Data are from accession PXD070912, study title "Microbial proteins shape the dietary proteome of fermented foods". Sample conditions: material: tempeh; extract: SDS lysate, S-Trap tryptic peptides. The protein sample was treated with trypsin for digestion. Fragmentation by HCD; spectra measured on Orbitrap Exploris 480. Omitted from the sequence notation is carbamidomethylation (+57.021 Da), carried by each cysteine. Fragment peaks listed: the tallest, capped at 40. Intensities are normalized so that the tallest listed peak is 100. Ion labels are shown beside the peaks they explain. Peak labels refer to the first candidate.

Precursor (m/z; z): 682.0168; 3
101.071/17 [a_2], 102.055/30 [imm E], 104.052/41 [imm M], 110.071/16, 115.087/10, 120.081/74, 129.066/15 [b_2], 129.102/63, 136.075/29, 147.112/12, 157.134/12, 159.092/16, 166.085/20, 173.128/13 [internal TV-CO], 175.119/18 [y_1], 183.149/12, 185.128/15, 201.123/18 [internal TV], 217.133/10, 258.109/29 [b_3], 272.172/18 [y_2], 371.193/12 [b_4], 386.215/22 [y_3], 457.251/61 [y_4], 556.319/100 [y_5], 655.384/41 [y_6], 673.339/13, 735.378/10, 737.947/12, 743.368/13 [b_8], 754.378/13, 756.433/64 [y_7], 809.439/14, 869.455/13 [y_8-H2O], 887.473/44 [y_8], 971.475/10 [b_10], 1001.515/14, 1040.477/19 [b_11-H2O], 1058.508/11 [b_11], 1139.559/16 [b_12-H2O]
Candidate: AGELTAAELDSVMTVVANPR [confident, 99%]
Modified residues: none
Formula: C86H146N24O31S
Theoretical neutral mass: 2043.0307 Da
Precursor mass error: -1.0 ppm
Matched intensity: 63%
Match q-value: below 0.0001